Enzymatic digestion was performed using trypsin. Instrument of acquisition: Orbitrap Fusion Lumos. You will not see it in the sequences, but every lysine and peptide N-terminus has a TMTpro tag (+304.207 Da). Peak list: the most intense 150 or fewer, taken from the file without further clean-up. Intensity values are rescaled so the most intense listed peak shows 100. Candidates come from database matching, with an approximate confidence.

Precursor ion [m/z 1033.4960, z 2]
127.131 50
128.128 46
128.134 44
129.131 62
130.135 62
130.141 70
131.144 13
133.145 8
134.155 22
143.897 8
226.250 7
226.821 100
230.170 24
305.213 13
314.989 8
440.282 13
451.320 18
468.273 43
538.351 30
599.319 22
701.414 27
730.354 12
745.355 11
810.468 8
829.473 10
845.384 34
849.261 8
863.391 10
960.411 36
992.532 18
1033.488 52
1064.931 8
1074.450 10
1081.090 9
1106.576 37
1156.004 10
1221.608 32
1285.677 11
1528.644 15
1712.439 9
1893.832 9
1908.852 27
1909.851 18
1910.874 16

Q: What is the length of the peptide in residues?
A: A total of 11 residues.

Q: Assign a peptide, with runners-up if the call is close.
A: YMMDN[Deamidated]NYQYSK, near certain

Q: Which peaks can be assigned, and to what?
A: [(451.320, "y(1)"), (538.351, "y(2)"), (701.414, "y(3)"), (829.473, "y(4)"), (992.532, "y(5)"), (1106.576, "y(6)"), (1221.608, "y(7)"), (468.273, "b(1)"), (599.319, "b(2)"), (730.354, "b(3)"), (845.384, "b(4)"), (960.411, "b(5)"), (1074.450, "b(6)"), (1528.644, "b(9)"), (440.282, "a(1)"), (1033.488, "p^2"), (305.213, "intact tag"), (127.131, "reporter"), (128.128, "reporter"), (128.134, "reporter"), (129.131, "reporter"), (130.135, "reporter"), (130.141, "reporter"), (131.144, "reporter"), (133.145, "reporter"), (134.155, "reporter")]

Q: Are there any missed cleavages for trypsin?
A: Zero.

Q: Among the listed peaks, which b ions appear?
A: b1, b2, b3, b4, b5, b6 and b9.

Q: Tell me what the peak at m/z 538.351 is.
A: The peak at m/z 538.351 belongs to y(2), i.e. the last 2 residues (SK), charge 1+.

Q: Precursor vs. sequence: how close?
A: Theory gives m/z 1033.4964; the error is then -0.4 ppm.